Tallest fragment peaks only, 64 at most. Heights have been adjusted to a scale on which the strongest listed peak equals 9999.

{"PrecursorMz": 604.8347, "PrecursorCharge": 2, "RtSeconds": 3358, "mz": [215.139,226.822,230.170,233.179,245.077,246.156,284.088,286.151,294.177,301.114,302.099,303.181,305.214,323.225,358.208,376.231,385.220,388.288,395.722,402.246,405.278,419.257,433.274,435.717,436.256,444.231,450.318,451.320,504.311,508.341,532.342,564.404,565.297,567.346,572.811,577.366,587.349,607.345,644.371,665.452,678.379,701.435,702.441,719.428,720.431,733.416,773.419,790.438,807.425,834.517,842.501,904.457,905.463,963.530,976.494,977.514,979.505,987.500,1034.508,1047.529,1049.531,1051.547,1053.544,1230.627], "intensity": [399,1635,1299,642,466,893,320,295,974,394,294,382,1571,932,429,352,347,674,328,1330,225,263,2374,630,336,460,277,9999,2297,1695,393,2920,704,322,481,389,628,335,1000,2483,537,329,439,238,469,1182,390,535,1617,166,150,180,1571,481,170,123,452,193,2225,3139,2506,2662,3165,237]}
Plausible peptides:
* (tmtpro)-MELEVGAR: strong
PTMs: a TMTpro tag on the N-terminus
Theoretical neutral mass: 1207.6555 Da
Matched intensity: 14%
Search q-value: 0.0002
Protein match: Putative DNA-binding protein (Bd2408, Q6MKI2)
Location: 113-120
Taxon: Bdellovibrio bacteriovorus
Measured neutral mass: 1207.655 Da
Assignments: y2 (246.156); y3 (303.181); y4 (402.246); y6 (644.371); y7 (773.419); b1 (436.256); b2 (565.297); b3 (678.379); b4 (807.425); y3-NH3 (286.151); y4-NH3 (385.220); whole tag (305.214)

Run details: Species sampled: Bdellovibrio bacteriovorus HD100. Conditions of this sample: strain: HD100 and K-12 MG1655; material: cell pellet; genotype: wild type; medium: Ca/HEPES buffer. For digestion, trypsin was used. What were the spectra measured on? Orbitrap Fusion Lumos.